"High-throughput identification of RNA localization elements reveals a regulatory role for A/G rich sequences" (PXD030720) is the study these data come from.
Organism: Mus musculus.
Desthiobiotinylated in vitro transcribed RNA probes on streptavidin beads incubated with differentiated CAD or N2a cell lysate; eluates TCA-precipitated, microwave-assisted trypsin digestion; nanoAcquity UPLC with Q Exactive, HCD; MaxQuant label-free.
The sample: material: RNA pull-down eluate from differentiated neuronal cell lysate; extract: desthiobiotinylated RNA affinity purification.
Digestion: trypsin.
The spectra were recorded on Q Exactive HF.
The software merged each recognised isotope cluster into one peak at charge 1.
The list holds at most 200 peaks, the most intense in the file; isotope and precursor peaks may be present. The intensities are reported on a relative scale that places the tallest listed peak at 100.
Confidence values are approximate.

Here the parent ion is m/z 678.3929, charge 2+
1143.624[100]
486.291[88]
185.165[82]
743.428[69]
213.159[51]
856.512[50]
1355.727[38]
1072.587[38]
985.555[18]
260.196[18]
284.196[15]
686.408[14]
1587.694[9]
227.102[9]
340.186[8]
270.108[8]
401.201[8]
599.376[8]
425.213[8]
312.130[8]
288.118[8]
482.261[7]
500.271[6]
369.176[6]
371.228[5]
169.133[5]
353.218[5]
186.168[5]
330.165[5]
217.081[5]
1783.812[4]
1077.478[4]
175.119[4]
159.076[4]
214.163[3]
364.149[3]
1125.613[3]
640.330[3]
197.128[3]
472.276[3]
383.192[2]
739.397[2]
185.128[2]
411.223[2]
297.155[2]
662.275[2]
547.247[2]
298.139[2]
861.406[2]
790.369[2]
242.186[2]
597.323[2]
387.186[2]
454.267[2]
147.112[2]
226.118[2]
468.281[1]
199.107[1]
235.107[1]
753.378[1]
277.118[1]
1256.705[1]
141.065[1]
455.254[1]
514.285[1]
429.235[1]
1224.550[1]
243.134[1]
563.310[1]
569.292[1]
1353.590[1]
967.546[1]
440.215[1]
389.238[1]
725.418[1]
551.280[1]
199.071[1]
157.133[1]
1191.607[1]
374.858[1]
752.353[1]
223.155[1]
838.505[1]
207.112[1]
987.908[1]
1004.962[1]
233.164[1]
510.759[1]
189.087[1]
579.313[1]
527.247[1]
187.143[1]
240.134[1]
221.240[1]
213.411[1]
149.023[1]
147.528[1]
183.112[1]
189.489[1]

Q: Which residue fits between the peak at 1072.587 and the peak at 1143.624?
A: Delta = 71.037; match: alanine (A) (residue mass 71.037).

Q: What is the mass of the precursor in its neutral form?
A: Subtract 1.00728 from the m/z and multiply the result by 2: 1354.771 Da.

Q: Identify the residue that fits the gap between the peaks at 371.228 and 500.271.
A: The spacing comes out at 129.043. That corresponds to glutamate (E), residue mass 129.043.

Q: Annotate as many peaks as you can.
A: 147.112 y1 +K | 260.196 y2 +L | 389.238 y3 +E | 486.291 y4 +P | 599.376 y5 +L | 686.408 y6 +S | 743.428 y7 +G | 856.512 y8 +L | 985.555 y9 +E | 1072.587 y10 +S | 1143.624 y11 +A | 1256.705 y12 +I | 213.159 b2 +VI | 284.196 b3 +A | 371.228 b4 +S | 500.271 b5 +E | 967.546 b10 | 242.186 y2-18 | 468.281 y4-18 | 725.418 y7-18 | 838.505 y8-18 | 1125.613 y11-18 | 563.310 y11-18^2 | 353.218 b4-18 | 482.261 b5-18 | 739.397 b8-18 | 185.165 a2 | 472.276 a5 | 141.065 int AS-18 | 157.133 int IA-28 | 159.076 int AS | 185.128 int IA | 189.087 int SE-28 | 199.071 int SE-18 | 199.107 int PE-28 | 217.081 int SE | 227.102 int PE | 243.134 int EL | 270.108 int ASE-18 | 288.118 int ASE | 330.165 int SEL | 340.186 int LPE | 387.186 int SELG | 401.201 int IASE | 186.168 a2 isotope | 214.163 b2 isotope

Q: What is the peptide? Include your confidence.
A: {"VIASELGSLPELK": "very high, 99%"}

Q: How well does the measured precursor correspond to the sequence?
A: Calculated m/z 678.3927 implies an error of +0.3 ppm.